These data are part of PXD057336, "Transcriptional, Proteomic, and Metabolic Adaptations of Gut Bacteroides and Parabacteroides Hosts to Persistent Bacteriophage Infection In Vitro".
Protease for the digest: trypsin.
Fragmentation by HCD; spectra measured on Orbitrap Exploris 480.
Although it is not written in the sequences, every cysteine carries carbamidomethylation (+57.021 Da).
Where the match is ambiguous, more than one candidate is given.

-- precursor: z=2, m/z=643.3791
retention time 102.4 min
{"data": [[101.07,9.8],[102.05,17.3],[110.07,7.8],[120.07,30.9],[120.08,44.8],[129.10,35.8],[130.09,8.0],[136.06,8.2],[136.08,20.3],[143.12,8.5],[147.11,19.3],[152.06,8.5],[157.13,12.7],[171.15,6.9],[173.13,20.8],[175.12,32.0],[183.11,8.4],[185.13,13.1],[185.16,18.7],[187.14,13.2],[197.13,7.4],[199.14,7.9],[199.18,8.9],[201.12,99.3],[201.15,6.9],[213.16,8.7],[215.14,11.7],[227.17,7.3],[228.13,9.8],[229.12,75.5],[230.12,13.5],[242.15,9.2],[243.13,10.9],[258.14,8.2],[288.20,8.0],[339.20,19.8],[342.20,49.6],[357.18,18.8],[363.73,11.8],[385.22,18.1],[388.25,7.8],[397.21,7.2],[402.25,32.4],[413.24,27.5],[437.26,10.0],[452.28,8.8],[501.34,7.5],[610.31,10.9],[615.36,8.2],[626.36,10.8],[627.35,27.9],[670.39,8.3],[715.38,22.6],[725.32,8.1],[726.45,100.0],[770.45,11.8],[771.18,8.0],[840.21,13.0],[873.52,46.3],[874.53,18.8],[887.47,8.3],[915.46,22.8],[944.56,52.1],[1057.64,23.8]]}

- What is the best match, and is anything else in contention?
  DILAFPQLIQK
Confidence: 0.99

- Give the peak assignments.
  101.07 = imm Q | 120.08 = imm F | 129.10 = y1-H2O | 130.09 = y1-NH3 | 147.11 = y1 | 157.13 = LA-CO internal | 185.13 = LA internal | 199.18 = IL-CO internal | 201.12 = a2 | 227.17 = IL internal | 229.12 = b2 | 242.15 = QL internal | 258.14 = y2-NH3 | 339.20 = PQL internal | 342.20 = b3 | 363.73 = y6^2 | 388.25 = y3 | 413.24 = b4 | 437.26 = y7^2 | 452.28 = PQLI internal | 501.34 = y4 | 726.45 = y6 | 873.52 = y7 | 944.56 = y8 | 1057.64 = y9

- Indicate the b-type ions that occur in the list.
  b2, b3 and b4.

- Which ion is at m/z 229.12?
  That peak, m/z 229.12, is b2: the first 2 residues (DI), charge 1+.